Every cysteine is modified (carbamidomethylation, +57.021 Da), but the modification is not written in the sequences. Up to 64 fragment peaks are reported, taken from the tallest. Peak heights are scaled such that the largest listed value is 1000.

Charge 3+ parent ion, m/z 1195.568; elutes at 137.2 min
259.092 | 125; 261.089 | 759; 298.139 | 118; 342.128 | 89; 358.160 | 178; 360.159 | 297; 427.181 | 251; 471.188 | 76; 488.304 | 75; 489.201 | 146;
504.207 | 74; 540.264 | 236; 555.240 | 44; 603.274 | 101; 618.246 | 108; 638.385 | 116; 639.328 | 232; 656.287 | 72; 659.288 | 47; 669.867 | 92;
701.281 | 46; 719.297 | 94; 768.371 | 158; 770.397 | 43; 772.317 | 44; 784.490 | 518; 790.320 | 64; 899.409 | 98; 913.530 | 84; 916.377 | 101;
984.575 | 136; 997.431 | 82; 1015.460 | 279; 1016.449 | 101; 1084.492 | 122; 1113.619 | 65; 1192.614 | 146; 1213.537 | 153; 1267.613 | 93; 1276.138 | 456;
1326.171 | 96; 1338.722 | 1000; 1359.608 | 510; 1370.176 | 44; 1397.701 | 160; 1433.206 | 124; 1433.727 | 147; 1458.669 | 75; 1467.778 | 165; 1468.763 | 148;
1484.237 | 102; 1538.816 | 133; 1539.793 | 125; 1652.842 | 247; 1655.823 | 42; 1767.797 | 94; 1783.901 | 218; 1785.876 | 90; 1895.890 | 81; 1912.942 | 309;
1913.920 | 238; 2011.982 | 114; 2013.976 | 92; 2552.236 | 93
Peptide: MEVEETAGSVPAEELVEMNAEPQEAEPAKELVK isolated at M+1
Posterior probability: 85%
Modifications: none
Chemical formula: C152H247N37O58S2
Monoisotopic mass: 3582.6957 Da
Observed mass: 3583.682 Da (M+1 peak)
Annotation: 488.304 -> y4; 784.490 -> y7; 913.530 -> y8; 984.575 -> y9; 1113.619 -> y10; 1338.722 -> y12; 669.867 -> y12(2+); 1467.778 -> y13; 1538.816 -> y14; 1652.842 -> y15; 1783.901 -> y16; 1912.942 -> y17; 2011.982 -> y18; 1276.138 -> y23(2+); 1397.701 -> y26(2+); 1433.206 -> y27(2+); 261.089 -> b2; 360.159 -> b3; 489.201 -> b4; 618.246 -> b5; 719.297 -> b6; 790.320 -> b7; 1895.890 -> y17-NH3; 1267.613 -> y23-NH3(2+); 471.188 -> b4-H2O; 701.281 -> b6-H2O; 772.317 -> b7-H2O; 916.377 -> b9-H2O; 1015.460 -> b10-H2O; 259.092 -> internal EE; 298.139 -> internal PAE; 358.160 -> internal EVE; 427.181 -> internal PAEE; 540.264 -> internal PAEEL; 555.240 -> internal PQEAE; 638.385 -> internal PAKELV

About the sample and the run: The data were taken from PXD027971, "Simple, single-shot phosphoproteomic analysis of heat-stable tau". Organisms in this study: Macaca mulatta and Rattus norvegicus. The sample: material: dorsolateral prefrontal cortex; time: 19.5 years of age; age group: aged, low tau phosphorylation; extract: heat-stable fraction, total lysate (unenriched). The protease used was trypsin. Data acquired on Q Exactive.